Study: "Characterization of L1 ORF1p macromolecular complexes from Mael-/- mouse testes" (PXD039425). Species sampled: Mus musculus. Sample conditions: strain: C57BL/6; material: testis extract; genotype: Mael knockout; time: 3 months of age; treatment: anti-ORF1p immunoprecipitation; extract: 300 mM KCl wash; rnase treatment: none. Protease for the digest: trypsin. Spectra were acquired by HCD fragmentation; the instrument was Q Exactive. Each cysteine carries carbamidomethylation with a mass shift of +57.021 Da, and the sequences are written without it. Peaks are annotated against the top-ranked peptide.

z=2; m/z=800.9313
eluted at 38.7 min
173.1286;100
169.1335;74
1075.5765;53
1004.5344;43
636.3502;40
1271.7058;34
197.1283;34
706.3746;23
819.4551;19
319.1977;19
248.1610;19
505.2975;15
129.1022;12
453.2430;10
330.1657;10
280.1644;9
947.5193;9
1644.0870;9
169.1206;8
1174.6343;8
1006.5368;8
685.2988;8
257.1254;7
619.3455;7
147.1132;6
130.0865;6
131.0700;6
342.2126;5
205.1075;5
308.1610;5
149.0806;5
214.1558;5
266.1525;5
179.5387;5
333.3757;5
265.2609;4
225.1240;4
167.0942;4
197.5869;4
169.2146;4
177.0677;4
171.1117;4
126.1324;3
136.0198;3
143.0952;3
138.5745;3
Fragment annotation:
- 129.1022: y1-H2O
- 130.0865: y1-NH3
- 147.1132: y1
- 169.1335: internal-PV-CO
- 171.1117: internal-VA
- 173.1286: a2
- 197.1283: internal-PV
- 248.1610: y2
- 257.1254: internal-AGQ
- 319.1977: y3
- 330.1657: b3
- 453.2430: internal-PVAGQ
- 505.2975: y5
- 619.3455: y6
- 636.3502: y13 2+
- 706.3746: y7
- 819.4551: y8
- 947.5193: y9
- 1004.5344: y10
- 1075.5765: y11
- 1174.6343: y12
- 1271.7058: y13
Candidate: SLEPVAGQLSNSVATK, 0.99
Modified residues: none
Chemical formula: C68H117N19O25
Monoisotopic mass: 1599.8468 Da
Mass error: +0.8 ppm
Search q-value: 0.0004
From protein: Enhancer of mRNA-decapping protein 4 (Edc4, Q3UJB9)
Residues: 1063-1078
Protein's organism: Mus musculus
Observed mass: 1599.848 Da